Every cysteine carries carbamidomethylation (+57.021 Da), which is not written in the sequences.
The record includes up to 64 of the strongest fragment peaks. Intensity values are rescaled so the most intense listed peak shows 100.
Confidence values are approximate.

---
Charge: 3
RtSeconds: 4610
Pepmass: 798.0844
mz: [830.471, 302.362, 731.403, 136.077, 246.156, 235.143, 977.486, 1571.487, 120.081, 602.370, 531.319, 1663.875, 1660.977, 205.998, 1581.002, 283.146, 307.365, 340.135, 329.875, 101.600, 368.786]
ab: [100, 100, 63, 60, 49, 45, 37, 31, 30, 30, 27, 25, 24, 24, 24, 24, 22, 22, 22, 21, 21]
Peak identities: y(4) = 531.319, y(5) +A = 602.370, y(6) +E = 731.403, y(7) +V = 830.471, b(8) = 977.486, a(2) = 235.143, Y immonium = 136.077
Rank 1: VYTKENLEVSGENVVEADLKR
Estimated confidence: fairly high
Other candidates: nothing close
Formula: C103H170N28O37 | Precursor mass error: +1.3 ppm | Share of listed intensity explained: 45% | From protein: Cytochrome b-c1 complex subunit 2, mitochondrial (QCR2, P07257) | Species: Saccharomyces cerevisiae | Measured neutral mass: 2391.231 Da | Order taken from the database: V1-E8, V9-V14, D18-R21

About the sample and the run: Species of origin: Saccharomyces cerevisiae. Digestion enzyme: trypsin. The data come from Orbitrap Exploris 480.